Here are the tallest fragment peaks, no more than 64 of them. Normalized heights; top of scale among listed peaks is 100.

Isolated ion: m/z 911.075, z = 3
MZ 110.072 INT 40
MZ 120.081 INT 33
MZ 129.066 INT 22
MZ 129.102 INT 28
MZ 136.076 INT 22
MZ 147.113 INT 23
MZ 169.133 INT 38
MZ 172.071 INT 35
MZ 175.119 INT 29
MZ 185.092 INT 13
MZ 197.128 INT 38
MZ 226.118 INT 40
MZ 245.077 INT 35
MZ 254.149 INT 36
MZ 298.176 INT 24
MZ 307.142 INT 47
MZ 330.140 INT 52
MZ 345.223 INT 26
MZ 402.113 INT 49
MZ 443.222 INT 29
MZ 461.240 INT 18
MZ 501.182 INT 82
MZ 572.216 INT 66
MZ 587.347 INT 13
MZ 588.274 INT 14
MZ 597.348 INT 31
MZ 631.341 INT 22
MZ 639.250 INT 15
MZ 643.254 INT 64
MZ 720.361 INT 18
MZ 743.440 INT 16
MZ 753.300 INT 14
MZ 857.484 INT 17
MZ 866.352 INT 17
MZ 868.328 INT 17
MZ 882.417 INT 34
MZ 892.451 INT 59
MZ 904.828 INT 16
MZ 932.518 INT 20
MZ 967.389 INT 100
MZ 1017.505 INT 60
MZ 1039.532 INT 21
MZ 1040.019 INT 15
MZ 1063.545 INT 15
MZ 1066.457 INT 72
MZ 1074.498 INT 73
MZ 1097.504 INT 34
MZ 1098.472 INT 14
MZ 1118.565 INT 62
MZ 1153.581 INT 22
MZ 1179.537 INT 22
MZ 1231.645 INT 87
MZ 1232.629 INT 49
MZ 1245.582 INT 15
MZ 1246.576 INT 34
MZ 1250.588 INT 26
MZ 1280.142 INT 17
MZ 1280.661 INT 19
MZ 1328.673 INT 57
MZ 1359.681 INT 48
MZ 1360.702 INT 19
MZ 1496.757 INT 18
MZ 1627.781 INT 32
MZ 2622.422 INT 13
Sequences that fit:
- NSQIMPQFSGAPVEFMTSDDIEC(cam)K (prob. 90%)
Modifications: carbamidomethylation on C23; Formula: C116H179N29O41S3; Backbone bonds with an ion: 6 of 23; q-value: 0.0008; Residues whose order the peaks leave open: N1-Q3, M5-M16, S18-E22
Assignments: F immonium 120.081; y1-H2O 129.102; y1 147.113; y2 307.142; b3 330.140; b4 443.222; y7 866.352; y8 967.389

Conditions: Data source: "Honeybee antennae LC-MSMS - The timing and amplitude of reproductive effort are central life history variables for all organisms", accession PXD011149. The specimen is from Apis mellifera. Digested with trypsin. The experiment used Q Exactive as its mass spectrometer.